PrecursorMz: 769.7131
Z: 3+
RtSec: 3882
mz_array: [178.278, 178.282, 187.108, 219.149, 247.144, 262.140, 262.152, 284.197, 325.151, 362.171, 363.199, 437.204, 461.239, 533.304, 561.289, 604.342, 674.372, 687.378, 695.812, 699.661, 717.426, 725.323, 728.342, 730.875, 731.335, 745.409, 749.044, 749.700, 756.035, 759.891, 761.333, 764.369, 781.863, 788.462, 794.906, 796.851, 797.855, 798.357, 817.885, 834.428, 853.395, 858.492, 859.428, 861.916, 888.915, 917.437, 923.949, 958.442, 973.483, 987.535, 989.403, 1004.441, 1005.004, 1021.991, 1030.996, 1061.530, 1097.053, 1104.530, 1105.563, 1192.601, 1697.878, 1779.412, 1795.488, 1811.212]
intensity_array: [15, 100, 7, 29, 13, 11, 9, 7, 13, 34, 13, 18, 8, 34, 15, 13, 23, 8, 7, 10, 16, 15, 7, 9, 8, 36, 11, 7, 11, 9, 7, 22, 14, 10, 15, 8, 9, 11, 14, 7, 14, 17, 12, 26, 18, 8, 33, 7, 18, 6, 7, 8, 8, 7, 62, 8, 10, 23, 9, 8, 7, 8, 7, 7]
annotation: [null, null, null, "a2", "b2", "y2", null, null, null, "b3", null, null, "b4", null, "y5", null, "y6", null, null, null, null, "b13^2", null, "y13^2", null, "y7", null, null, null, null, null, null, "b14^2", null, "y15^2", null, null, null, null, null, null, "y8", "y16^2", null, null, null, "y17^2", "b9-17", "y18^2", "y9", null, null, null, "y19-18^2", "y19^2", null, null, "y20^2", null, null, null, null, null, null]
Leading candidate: VFDVEEAGKTDEEIALEGIDK
Certainty: 99%
Lower-ranked matches: -
Mods: none | Elemental formula: C100H159N23O39 | Theoretical neutral mass: 2306.1166 Da | Precursor mass error: +0.4 ppm | Backbone bonds with an ion: 13 of 20 | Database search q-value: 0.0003 | From protein: Probable NADH-dependent butanol dehydrogenase 1 (yugJ, O05239) | Protein positions: 311-331 | Organism: Bacillus subtilis | Stretches of unproven order: A7-G8, K9-E12, E17-I19, D20-K21

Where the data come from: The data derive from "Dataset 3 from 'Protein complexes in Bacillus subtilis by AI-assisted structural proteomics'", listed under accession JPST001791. The sample analysed here came from Bacillus subtilis subsp. subtilis str. 168. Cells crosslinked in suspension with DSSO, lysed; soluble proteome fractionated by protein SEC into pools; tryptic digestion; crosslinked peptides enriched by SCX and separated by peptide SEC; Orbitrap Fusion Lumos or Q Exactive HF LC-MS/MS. Recorded for this sample: strain: 168; material: cells, soluble proteome; treatment: in-cell crosslinking with DSSO; extract: crosslinked peptides enriched by cation exchange and size exclusion chromatography. Digested with trypsin. Instrument used: Orbitrap Fusion Lumos.